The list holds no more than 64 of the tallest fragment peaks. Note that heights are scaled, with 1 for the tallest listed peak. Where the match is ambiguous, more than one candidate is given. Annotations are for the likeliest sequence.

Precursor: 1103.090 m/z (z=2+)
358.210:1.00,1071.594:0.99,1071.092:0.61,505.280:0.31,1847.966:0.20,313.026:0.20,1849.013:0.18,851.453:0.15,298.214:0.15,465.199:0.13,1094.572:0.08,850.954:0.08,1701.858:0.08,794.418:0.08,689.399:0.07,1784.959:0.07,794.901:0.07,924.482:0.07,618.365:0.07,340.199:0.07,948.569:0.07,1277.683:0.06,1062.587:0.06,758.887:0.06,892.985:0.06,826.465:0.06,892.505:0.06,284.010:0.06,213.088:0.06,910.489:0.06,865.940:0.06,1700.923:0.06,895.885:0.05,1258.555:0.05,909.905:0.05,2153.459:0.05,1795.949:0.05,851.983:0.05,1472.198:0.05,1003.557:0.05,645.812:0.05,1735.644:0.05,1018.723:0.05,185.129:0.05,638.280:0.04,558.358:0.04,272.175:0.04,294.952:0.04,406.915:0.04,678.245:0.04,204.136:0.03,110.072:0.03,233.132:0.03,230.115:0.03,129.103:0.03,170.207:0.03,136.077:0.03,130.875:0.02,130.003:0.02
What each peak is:
204.136 → y2
358.210 → y4
505.280 → y5
618.365 → y6
689.399 → y7
826.465 → y8
185.129 → b2
298.214 → b3
558.358 → b5
758.887 → b13++
794.418 → b14++
1700.923 → b15
850.954 → b15++
1847.966 → b16
924.482 → b16++
129.103 → y1-H2O
340.199 → y4-H2O
1071.092 → prec-CH4SO++
1094.572 → prec-NH3++
110.072 → H immonium
851.453 → b15++ isotope
1071.594 → prec-CH4SO++ isotope
Best hit: LAIIFSHM[Oxidation]HAELHALFPGGK
Assignment confidence: 90%
Close rivals: nothing close
Mods: oxidation on M8
Formula: C103H157N27O25S
Monoisotopic mass: 2204.1565 Da
Intensity explained: 66%
Backbone bonds with an ion: 9 of 19
Protein match: E3 ubiquitin-protein ligase CBL-C (CBLC, Q9ULV8)
Protein's organism: Homo sapiens
Residues the ladder does not order: L1-A2, I4-F5, S6-L12, P17-G18, G19-K20

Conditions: organism=Homo sapiens. Enzyme used for proteolysis: trypsin. Fragmentation | HCD.